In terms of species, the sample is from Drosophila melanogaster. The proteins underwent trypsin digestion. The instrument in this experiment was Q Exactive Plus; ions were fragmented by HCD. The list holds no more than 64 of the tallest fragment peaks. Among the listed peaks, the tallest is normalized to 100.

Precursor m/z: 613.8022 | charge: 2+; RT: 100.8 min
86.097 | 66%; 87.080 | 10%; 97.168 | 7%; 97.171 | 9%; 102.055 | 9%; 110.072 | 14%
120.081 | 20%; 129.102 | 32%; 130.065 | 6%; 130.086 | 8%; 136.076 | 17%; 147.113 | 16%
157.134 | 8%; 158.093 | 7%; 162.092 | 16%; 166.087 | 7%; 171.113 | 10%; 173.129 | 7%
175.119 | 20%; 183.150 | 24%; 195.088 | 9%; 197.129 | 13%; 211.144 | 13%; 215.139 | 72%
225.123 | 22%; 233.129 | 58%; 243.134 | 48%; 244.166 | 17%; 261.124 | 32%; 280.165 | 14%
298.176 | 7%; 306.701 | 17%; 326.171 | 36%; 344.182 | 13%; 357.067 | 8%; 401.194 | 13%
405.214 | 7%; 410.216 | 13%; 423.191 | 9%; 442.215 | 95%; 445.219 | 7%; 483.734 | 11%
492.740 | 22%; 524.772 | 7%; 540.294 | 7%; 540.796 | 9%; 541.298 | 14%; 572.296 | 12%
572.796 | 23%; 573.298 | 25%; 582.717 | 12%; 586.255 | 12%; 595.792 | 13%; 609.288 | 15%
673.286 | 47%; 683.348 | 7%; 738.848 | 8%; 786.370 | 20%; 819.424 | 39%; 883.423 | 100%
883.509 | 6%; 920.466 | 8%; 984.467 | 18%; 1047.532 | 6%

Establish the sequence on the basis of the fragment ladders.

Neutral mass 1225.590 Da (precursor m/z 613.8022, 2+).

The y-ion series, read from the C-terminus, with a start of 19.018 (water plus a proton):
y1 147.113: +128.095 = K
y3 423.191: +276.078 = tentatively E + M(+15.99), order unknown
y4 586.255: +163.064 = Y
y5 673.286: +87.031 = S
y6 786.370: +113.084 = L/I
y7 883.423: +97.053 = P
y8 984.467: +101.044 = T
Delta mass, final y ion to intact peptide (MH+): 242.13 = tentatively E + L/I, or K + N, order unknown

b series | from N-terminus | start H+ (1.007):
b2 243.134: +242.127 = tentatively E + L/I, or K + N, order unknown
b3 344.182: +101.048 = T

That gives [gap 242.127]TPLSY[gap 276.078]K; these steps do not settle the rest. Each L may be isoleucine.

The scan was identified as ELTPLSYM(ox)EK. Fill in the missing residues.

Gap 242.127 -> EL (242.127)
Gap 276.078 -> M(ox)E (276.078)
The whole peptide comes to 1225.590 Da, against 1225.590 measured.

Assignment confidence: almost certain, 99%
Fragment assignments: {"86.097": "Imm-L/I", "102.055": "a1+", "129.102": "y1-H2O+", "130.086": "y1-NH3+", "136.076": "Imm-Y", "147.113": "y1+", "183.150": "internal-PL-CO", "211.144": "internal-PL", "215.139": "a2+", "225.123": "b2-H2O+", "243.134": "b2+", "280.165": "internal-PLS-H2O", "298.176": "internal-PLS", "326.171": "b3-H2O+", "344.182": "b3+", "410.216": "y7-CH4SO++", "423.191": "y3+", "442.215": "y7++", "483.734": "y8-H2O++", "492.740": "y8++", "586.255": "y4+", "609.288": "y5-CH4SO+", "673.286": "y5+", "786.370": "y6+", "819.424": "y7-CH4SO+", "883.423": "y7+", "984.467": "y8+"}